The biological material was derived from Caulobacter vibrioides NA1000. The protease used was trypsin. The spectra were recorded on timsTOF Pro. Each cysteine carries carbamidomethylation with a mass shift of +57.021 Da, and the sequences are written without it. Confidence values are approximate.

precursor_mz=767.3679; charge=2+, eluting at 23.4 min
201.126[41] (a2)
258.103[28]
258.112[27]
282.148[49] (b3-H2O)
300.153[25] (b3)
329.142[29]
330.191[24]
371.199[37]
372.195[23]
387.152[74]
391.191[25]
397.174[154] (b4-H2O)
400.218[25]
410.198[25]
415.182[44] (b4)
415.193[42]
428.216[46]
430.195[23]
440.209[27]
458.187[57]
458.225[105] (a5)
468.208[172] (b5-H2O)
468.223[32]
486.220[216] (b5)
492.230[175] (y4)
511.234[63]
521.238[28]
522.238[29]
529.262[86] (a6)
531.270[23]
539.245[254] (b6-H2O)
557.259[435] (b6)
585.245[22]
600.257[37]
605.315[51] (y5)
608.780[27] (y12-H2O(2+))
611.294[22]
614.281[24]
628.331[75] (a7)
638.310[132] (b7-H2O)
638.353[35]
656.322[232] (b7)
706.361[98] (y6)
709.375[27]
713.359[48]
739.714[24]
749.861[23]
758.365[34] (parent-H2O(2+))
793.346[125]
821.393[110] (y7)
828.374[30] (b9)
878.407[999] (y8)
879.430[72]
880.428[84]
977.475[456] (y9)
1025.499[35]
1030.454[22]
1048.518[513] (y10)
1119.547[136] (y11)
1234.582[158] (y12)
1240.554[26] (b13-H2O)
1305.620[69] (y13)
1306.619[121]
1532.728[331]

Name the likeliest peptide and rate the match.
1. EVADAAVGDTITDEK - 99%